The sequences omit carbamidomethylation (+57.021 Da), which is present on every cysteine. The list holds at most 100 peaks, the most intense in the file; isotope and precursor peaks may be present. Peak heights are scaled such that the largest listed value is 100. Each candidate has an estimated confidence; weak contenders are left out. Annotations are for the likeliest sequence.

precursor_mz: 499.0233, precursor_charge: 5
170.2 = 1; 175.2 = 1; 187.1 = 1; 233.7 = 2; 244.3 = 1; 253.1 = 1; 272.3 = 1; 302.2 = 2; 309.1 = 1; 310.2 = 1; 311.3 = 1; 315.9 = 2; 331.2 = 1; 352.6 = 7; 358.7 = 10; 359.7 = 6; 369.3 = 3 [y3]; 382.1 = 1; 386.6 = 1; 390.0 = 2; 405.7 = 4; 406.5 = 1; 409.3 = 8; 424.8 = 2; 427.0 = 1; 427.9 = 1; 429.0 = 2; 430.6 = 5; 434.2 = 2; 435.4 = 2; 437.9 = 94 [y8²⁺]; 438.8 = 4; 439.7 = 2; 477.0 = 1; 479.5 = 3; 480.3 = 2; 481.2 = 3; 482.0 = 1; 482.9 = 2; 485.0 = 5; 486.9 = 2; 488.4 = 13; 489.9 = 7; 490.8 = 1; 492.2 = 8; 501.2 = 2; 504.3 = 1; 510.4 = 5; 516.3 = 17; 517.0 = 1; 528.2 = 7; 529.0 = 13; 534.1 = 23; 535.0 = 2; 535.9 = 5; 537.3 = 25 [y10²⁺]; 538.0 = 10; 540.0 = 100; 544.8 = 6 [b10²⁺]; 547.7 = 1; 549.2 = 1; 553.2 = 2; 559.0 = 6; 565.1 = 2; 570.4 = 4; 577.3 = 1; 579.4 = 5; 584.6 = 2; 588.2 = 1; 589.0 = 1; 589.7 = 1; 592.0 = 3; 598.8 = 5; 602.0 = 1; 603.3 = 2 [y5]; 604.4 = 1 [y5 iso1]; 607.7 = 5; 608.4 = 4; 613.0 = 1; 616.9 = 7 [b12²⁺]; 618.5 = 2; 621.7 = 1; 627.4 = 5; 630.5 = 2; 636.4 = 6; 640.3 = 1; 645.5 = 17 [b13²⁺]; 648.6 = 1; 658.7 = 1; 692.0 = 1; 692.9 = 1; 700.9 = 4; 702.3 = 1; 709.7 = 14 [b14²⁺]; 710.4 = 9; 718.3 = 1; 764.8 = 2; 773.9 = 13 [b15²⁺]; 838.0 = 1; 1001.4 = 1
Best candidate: M(+15.99)SGQESHDISSGGEQAGVDHPPPR (98%)
PTMs: oxidation on M1 | Calculated monoisotopic mass: 2490.0830 Da | Explained intensity: 31% | Cleavages seen: 8 of 23 | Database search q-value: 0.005 | Measured neutral mass: 2490.080 Da | Order taken from the database: M1-S10, S11-G12, G17-D19, H20-P21, P22-R24

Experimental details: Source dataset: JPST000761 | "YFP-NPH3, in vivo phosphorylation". Organism: Arabidopsis thaliana. The study maps in vivo phosphorylation sites of the phototropism signalling protein NPH3 in Arabidopsis. YFP-tagged NPH3 was immunoprecipitated from transgenic plants, apparently kept in darkness or exposed to blue light, and analysed by LC-MS/MS. The sample: genotype: transgenic YFP-NPH3; extract: GFP-Trap immunoprecipitate. Protein cleavage by trypsin. For these measurements the instrument was LTQ Orbitrap. Expect fragment mass errors of up to 0.5 m/z.